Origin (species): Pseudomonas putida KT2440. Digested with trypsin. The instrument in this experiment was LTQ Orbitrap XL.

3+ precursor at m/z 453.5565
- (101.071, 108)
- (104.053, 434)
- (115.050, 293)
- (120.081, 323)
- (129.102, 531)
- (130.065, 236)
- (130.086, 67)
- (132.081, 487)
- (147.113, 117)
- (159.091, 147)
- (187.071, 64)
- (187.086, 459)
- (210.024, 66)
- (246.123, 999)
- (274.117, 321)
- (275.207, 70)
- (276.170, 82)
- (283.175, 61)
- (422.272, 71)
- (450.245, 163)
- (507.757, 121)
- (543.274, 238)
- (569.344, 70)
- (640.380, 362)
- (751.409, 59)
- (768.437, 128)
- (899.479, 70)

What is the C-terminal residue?
K (lysine).

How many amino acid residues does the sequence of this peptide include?
Peptide length = 11 residues.

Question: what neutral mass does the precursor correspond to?
The calculation (m/z − 1.00728) × 3 returns 1357.648 Da.

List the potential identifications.
SWADMQAFFKK [firm, 99%]

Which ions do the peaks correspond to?
147.113 y1; 275.207 y2; 422.272 y3; 569.344 y4; 640.380 y5; 768.437 y6; 899.479 y7; 450.245 y7^2+; 507.757 y8^2+; 543.274 y9^2+; 274.117 b2; 129.102 y1-18; 130.086 y1-17; 751.409 y6-17; 246.123 a2; 187.071 int. AD; 276.170 int. FK; 101.071 Q immonium; 104.053 M immonium; 120.081 F immonium; 159.091 W immonium

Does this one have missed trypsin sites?
Missed cleavages: 1; C-terminal to K10.

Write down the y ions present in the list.
y1, y2, y3, y4, y5, y6, y7, y8 and y9.

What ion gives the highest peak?
m/z 246.123: a2, the first 2 residues (SW), charge 1+, minus CO.

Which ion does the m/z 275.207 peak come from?
It is y2 at m/z 275.207: the last 2 residues (KK), charge 1+.